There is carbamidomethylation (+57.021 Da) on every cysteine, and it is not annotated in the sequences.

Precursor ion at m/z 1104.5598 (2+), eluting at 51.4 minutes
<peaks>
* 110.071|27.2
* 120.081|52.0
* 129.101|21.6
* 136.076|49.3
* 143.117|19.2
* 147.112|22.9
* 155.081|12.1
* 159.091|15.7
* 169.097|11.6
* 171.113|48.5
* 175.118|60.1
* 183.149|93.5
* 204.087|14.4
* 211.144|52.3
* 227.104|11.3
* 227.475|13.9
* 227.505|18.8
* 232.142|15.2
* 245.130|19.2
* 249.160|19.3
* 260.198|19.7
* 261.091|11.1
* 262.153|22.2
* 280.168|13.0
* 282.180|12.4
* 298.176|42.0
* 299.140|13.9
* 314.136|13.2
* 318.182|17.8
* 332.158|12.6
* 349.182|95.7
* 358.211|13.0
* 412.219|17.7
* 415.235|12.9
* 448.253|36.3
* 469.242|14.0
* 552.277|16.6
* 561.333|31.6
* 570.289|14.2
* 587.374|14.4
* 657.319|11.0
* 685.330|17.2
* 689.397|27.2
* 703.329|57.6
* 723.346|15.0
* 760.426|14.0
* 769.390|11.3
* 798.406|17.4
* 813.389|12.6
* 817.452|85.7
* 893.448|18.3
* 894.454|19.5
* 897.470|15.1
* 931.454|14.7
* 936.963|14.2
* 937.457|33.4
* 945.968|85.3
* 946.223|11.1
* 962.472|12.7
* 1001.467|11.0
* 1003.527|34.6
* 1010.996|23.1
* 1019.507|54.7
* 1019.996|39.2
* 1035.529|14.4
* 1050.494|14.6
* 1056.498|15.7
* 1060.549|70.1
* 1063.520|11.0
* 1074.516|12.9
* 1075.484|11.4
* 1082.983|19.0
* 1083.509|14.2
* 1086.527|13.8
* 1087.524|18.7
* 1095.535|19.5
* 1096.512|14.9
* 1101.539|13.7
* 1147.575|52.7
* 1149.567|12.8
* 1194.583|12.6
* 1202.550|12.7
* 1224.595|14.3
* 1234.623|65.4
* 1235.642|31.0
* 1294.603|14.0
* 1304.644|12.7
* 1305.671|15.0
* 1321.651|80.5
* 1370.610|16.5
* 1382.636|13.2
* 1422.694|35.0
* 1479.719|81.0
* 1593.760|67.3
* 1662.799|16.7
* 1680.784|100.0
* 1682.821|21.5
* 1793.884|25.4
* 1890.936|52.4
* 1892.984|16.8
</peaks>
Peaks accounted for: 175.118 y1 +R | 262.153 y2 +S | 349.182 y3 +S | 448.253 y4 +V | 561.333 y5 +L | 689.397 y6 +Q | 760.426 y7 +A | 817.452 y8 +G | 1003.527 y9 +W | 1060.549 y10 +G | 1147.575 y11 +S | 1234.623 y12 +S | 1321.651 y13 +S | 1422.694 y14 +T | 1479.719 y15 +G | 1593.760 y16 +N | 1680.784 y17 +S | 1793.884 y18 +L | 1890.936 y19 +P | 945.968 y19 2+ | 1019.507 y20 2+ +F | 171.113 b2 +AV | 318.182 b3 +F | 415.235 b4 +P | 332.158 y3-NH3 | 1304.644 y13-NH3 | 703.329 y14-NH3 2+ | 1662.799 y17-H2O | 936.963 y19-H2O 2+ | 937.457 y19-NH3 2+ | 1010.996 y20-NH3 2+ | 769.390 b8-NH3 | 143.117 a2 | 1095.535 prec-H2O 2+ | 183.149 int. PL-CO | 211.144 int. PL | 245.130 int. FP | 280.168 int. PLS-H2O | 298.176 int. PLS | 358.211 int. FPL | 412.219 int. PLSN | 469.242 int. PLSNG | 570.289 int. PLSNGT | 120.081 imm F | 159.091 imm W
Best hit: AVFPLSNGTSSSGWGAQLVSSR - secure
Formula: C96H150N28O32 | Calculated monoisotopic mass: 2207.0971 Da | Precursor mass error: +3.6 ppm | Intensity explained: 67% | Backbone bonds with an ion: 20 of 21 | From protein: Protein-glutamine gamma-glutamyltransferase E (TGM3, A6QP57) | Position in protein: 70-91 | Taxon: Bos taurus | Stretches of unproven order: A1-V2

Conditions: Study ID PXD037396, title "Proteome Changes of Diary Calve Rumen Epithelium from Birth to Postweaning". Sample: Bos taurus. The study follows how the rumen epithelium of dairy calves changes in protein make-up from birth to after weaning. Male Holstein calves were sampled at day 0, 30, 60 and 90 of age, five per age. Their rumen epithelium was profiled by label-free shotgun proteomics. Conditions of this sample: strain: Holstein; material: rumen epithelium. For digestion, trypsin was used. Fragment spectra were generated by HCD and measured on Q Exactive HF.